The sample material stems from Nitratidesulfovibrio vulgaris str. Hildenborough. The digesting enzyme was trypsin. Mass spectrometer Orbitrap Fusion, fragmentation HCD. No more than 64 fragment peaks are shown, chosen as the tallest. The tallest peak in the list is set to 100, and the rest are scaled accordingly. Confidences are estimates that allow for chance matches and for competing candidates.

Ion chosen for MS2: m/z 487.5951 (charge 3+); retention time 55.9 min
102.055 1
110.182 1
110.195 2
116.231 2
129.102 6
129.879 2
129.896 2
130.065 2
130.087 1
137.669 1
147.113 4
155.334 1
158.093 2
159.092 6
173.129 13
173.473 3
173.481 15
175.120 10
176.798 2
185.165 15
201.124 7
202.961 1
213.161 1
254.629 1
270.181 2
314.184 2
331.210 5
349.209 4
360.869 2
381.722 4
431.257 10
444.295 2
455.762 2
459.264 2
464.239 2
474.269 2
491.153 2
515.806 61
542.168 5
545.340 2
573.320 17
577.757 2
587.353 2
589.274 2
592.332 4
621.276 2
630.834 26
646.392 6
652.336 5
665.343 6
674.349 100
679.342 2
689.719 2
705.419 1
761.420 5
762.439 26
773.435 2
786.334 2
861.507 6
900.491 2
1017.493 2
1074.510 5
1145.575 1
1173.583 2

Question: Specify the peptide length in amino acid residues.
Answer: Length: 13 residues.

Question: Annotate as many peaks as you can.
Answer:
- 158.093: y1-NH3
- 173.129: a2
- 175.120: y1
- 201.124: b2
- 270.181: int(LGV)
- 314.184: y3-NH3
- 331.210: y3
- 444.295: y4
- 459.264: y8++
- 515.806: y9++
- 545.340: y5
- 573.320: y10++
- 630.834: y11++
- 646.392: y6
- 665.343: y12-H2O++
- 674.349: y12++
- 761.420: y7
- 900.491: y8-NH3
- 1017.493: b9

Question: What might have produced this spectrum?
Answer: LSDDLRDTTLGVR (secure, 99%)